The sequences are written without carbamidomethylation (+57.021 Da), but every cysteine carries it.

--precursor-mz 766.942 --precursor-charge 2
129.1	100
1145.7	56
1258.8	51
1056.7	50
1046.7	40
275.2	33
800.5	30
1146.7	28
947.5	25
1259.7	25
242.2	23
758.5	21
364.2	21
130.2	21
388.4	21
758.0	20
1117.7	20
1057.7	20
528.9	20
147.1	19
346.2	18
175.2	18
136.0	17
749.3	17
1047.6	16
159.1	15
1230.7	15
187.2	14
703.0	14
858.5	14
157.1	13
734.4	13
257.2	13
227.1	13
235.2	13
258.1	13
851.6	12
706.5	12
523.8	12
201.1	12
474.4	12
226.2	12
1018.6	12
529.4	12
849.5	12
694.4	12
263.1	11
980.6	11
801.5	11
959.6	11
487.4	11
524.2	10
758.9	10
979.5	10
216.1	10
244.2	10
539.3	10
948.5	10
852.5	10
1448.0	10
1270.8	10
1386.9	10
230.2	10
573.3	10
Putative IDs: {"RATLENDFVVLKK": "confident, 98%"}
Mods: none
Formula: C69H117N19O20
Explained intensity: 51%
Bonds covered: 6 of 12
Organism: Homo sapiens
Neutral mass: 1531.869 Da
Residues whose order the peaks leave open: R1-D7
Ions assigned:
- a1+, 129.1
- y1+, 147.1
- y2-H2O+, 257.2
- y2+, 275.2
- y3+, 388.4
- b8++, 474.4
- y4+, 487.4
- b9++, 523.8
- b10++, 573.3
- parent-H2O++, 758.0
- b7+, 800.5
- b7+ isotope, 801.5
- b8+, 947.5
- b8+ isotope, 948.5
- a9+, 1018.6
- b9+, 1046.7
- b9+ isotope, 1047.6
- a10+, 1117.7
- b10+, 1145.7
- b10+ isotope, 1146.7
- a11+, 1230.7
- b11+, 1258.8
- b11+ isotope, 1259.7
- b12+, 1386.9

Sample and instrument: Sampled organism(s): Homo sapiens. Enzymatic digestion was performed using trypsin. Fragments were measured at unit resolution, so match them within 0.5 m/z.